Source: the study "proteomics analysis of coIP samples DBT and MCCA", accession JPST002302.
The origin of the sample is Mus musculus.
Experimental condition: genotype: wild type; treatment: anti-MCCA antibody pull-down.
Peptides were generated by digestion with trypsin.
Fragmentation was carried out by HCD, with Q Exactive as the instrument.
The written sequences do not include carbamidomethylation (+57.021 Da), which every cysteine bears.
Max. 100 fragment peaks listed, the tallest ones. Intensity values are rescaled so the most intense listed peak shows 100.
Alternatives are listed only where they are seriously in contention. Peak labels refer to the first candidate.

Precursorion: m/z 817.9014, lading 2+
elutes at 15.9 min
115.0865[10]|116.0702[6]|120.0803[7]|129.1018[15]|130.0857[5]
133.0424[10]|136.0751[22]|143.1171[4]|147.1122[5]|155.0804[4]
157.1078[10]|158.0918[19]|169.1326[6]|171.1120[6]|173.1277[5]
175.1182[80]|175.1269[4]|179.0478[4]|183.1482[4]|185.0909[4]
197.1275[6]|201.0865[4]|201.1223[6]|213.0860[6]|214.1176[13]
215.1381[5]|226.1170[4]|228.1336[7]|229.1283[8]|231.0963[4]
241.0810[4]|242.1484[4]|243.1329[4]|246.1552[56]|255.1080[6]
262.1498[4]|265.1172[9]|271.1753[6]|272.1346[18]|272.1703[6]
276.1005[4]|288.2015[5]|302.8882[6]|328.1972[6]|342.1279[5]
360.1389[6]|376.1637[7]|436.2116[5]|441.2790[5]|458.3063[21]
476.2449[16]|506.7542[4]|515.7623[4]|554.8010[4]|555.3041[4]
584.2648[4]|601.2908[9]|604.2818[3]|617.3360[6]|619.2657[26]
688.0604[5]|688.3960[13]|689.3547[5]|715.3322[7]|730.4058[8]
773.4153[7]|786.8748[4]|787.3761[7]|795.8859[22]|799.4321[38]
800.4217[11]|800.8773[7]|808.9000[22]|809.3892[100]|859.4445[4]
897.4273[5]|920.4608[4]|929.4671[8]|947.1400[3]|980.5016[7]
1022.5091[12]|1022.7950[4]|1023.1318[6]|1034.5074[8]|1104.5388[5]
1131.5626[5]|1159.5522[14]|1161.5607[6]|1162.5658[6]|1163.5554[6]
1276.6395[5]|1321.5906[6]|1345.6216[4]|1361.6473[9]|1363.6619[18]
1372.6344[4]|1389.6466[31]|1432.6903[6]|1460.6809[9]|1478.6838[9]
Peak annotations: y1 +R 175.1182 | y2 +A 246.1552 | y4 +TE 476.2449 | y8 920.4608 | y9 +N 1034.5074 | y10 +E 1163.5554 | y11 +L 1276.6395 | y12 +S 1363.6619 | y13 +D 1478.6838 | b2 +RD 272.1346 | b5 +SLE 601.2908 | b6 +N 715.3322 | b8 +TL 929.4671 | b9 2+ +T 515.7623 | b10 +E 1159.5522 | b12 +TE 1389.6466 | b13 +A 1460.6809 | y1-H2O 157.1078 | y1-NH3 158.0918 | y2-NH3 229.1283 | b2-NH3 255.1080 | b5-NH3 584.2648 | b9-H2O 2+ 506.7542 | b12-NH3 1372.6344 | a10 1131.5626 | a12 1361.6473 | a13 1432.6903 | prec-H2O 2+ 808.9000 | prec-NH3 2+ 809.3892 | int(SL-CO) 173.1277 | int(TL-H2O) 197.1275 | int(EA) 201.0865 | int(SL) 201.1223 | int(TE-H2O) 213.0860 | int(TL) 215.1381 | int(TE) 231.0963 | int(LE) 243.1329 | int(ETE-H2O) 342.1279 | int(ETE) 360.1389
Leading candidate: RDSLENTLTETEAR 99%
Mods: none
Intensity explained: 54%
Order not fixed by the main ion series: T7-L8, T11-E12